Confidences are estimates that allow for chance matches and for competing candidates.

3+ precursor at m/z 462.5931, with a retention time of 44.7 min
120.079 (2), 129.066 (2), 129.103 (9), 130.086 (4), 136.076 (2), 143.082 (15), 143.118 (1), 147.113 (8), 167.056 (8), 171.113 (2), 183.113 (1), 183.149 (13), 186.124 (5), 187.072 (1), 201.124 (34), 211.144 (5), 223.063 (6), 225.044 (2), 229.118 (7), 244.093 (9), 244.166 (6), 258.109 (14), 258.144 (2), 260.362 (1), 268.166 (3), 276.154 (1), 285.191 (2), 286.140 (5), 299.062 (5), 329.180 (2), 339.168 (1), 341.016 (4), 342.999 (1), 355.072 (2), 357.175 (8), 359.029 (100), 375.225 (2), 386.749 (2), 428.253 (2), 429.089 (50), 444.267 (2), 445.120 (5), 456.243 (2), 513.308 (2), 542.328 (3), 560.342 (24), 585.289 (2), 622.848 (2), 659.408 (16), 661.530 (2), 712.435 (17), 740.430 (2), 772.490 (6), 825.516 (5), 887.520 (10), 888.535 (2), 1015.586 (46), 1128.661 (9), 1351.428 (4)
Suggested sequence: AADIGADLVGKVEK (confidence 99%)
Chemical formula: C60H104N16O21
Calculated monoisotopic mass: 1384.7562 Da
Share of listed intensity explained: 39%
Bonds covered: 10 of 13
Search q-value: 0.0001
Source protein: H(+)-exporting diphosphatase (PF3D7_1235200, Q8I570)
Residues: 461-474
Protein's organism: Plasmodium falciparum
Measured neutral mass: 1384.757 Da
Residues whose order the peaks leave open: G5-A6, G10-K11
Ion assignments:
mz,ion
147.113,y(1) +K
276.154,y(2) +E
375.225,y(3) +V
560.342,y(5) +GK
659.408,y(6) +V
772.490,y(7) +L
386.749,y(7) 2+
887.520,y(8) +D
444.267,y(8) 2+
1015.586,y(10) +GA
1128.661,y(11) +I
143.082,b(2) +AA
258.109,b(3) +D
129.103,y(1)-H2O
130.086,y(1)-NH3
258.144,y(2)-H2O
542.328,y(5)-H2O
244.093,GAD internal
285.191,VGK internal
286.140,DIG internal
357.175,ADIG internal

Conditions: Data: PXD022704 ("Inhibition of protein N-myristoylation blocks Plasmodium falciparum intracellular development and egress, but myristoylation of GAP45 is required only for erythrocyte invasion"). The sample derives from Plasmodium falciparum 3D7. The sample: strain: 3D7; material: schizont-stage parasites (saponin-lysed infected erythrocytes); treatment: vehicle (DMSO); time: 11 hours labelling, 34 to 45 hours post-invasion; medium: RPMI 1640 with Albumax II; extract: YnMyr-labelled proteins, neutravidin enriched. Protein cleavage by trypsin. The experiment used Q Exactive as its mass spectrometer.